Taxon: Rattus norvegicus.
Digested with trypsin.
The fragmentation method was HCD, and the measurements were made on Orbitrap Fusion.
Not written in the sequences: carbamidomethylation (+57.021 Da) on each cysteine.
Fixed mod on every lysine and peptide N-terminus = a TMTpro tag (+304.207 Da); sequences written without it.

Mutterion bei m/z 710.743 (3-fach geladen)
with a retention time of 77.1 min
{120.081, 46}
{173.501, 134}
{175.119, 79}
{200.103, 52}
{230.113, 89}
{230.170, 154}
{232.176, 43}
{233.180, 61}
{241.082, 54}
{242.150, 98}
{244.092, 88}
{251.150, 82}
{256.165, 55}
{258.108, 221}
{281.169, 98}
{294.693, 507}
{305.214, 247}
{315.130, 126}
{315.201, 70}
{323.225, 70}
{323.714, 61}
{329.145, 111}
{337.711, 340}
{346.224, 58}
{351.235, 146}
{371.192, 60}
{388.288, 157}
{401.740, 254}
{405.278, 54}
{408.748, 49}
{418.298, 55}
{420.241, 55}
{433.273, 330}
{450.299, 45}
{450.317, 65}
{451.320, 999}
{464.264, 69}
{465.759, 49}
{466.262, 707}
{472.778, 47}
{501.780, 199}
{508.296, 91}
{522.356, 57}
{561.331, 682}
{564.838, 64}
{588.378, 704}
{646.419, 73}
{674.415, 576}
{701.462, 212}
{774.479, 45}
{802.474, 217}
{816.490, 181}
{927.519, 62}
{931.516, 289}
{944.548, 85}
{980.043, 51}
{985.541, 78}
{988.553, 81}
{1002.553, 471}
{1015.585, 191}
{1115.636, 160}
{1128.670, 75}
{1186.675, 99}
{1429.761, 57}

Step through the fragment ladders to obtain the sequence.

With a charge of 3+, the precursor at m/z 710.743 amounts to 2129.207 Da as a neutral molecule.

Beginning at water plus a proton (19.018), read the y ions from the C-terminus:
y1 451.320: +432.302 = K(+304.21)
y2 588.378: +137.058 = H
y3 701.462: +113.084 = L/I
y4 816.490: +115.028 = D
y5 944.548: +128.058 = Q
y6 1015.585: +71.037 = A
y7 1128.670: +113.085 = L/I
Spacing between the final y ion and MH+: 1001.54 = an unresolved gap

b ladder, read from the N-terminal end, beginning with a proton (1.007):
b1 433.273: +432.266 = Q with the terminal +304.21
b2 561.331: +128.058 = Q
b3 674.415: +113.084 = L/I
b4 802.474: +128.059 = Q
b5 931.516: +129.042 = E
b6 1002.553: +71.037 = A
b7 1115.636: +113.083 = L/I
b8 1186.675: +71.039 = A
b10 1429.761: +243.086 = a mass that would fit D + Q, or E + N, or G + W
Between the last b ion and the whole peptide (MH+ - H2O): 682.44 = an unresolved gap

The matched sequence, QQLQEALAQDLHK, has a theoretical mass of 2129.209 Da. Telling L from I takes more than these masses.

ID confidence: confident, 99%
Fragment assignments: 451.320 y1, 588.378 y2, 561.331 b2, 674.415 b3, 294.693 y2++, 1002.553 b6, 433.273 b1, 931.516 b5, 305.214 tag ion, 258.108 QE internal, 802.474 b4, 701.462 y3, 1015.585 y6, 816.490 y4, 1115.636 b7, 351.235 y3++, 315.130 AQD internal, 329.145 QEA internal, 1186.675 b8, 242.150 QL internal, 508.296 y6++, 230.113 QE-CO internal, 244.092 QD internal, 944.548 y5, 251.150 LH internal, 1128.670 y7, 646.419 a3, 464.264 y5-NH3++, 564.838 y7++, 927.519 y5-NH3, 371.192 LQE internal, 1429.761 b10, 256.165 ALA internal, 405.278 a1, 200.103 AQ internal, 408.748 y4++, 472.778 y5++, 774.479 a4